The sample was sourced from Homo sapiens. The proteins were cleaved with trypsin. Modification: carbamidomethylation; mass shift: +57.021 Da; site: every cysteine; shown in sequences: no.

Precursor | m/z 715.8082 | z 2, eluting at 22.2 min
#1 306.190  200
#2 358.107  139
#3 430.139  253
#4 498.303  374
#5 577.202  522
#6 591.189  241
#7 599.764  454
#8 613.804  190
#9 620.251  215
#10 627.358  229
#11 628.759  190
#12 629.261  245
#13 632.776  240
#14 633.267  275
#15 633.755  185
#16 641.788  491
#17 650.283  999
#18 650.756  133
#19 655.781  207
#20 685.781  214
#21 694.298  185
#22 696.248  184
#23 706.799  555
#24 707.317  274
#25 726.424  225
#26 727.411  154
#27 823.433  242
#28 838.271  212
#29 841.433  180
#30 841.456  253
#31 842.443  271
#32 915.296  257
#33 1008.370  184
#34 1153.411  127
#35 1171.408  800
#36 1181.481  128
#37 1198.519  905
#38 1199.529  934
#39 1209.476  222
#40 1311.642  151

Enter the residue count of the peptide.
11 residues in total.

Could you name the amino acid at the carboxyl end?
Lysine, i.e. K.

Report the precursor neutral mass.
1429.602 Da, calculated as (m/z − 1.00728) × 2.

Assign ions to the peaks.
498.303: y4
627.358: y5 +E
726.424: y6 +V
841.433: y7 +D
1198.519: y9 +NY[+79.9663]
599.764: y9(2+)
650.283: y10(2+) +T
1171.408: b9
823.433: y7-H2O
1181.481: y9-NH3
915.296: b7-H2O
1153.411: b9-H2O
577.202: b9-H2O(2+)
633.755: b10-H2O(2+)
706.799: parent-H2O(2+)
1199.529: y9 isotope

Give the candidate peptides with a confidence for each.
MTNY[+79.9663]DVEHTIK 99%

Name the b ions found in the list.
b9.

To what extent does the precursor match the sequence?
The error is +4.9 ppm relative to the theoretical m/z of 715.8047.

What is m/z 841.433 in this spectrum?
Ion y7 is the peak at m/z 841.433: the last 7 residues (DVEHTIK), charge 1+.

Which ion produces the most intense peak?
m/z 650.283 is assigned as y10(2+), that is, the last 10 residues (TNYDVEHTIK), charge 2+.